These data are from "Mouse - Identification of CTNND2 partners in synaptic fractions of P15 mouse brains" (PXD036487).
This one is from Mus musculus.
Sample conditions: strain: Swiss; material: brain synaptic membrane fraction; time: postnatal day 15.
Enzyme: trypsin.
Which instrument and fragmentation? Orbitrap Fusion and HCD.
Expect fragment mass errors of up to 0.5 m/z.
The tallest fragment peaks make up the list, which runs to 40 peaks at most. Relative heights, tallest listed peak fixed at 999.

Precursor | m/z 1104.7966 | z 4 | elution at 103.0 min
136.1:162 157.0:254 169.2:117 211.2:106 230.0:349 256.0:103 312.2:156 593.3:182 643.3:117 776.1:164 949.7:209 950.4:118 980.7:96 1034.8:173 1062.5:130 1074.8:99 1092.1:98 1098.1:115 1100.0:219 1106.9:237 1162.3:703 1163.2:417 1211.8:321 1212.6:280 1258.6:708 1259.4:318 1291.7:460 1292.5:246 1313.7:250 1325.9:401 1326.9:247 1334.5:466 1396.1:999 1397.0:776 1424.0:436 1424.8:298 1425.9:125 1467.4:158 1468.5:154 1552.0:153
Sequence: TQGQQVSSLRDLPASPVDLVINCLDCPENAFLRDQPWYK (confidence 90%)
Monoisotopic mass: 4415.1678 Da
Precursor mass error: -2.4 ppm
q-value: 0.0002
Taxon: Mus musculus
Precursor neutral mass: 4415.157 Da
Stretches of unproven order: T1-Q2, G3-L12, P13-S15, P16-I21, N22-C23, L24-D25, C26-Q35, P36-K39
Fragment ions:
136.1,Imm-Y
230.0,b2
593.3,y4
776.1,y19^3 or b15-H2O^2
950.4,y24^3
1106.9,y18^2
1211.8,b23^2
1313.7,b12
1325.9,b25^2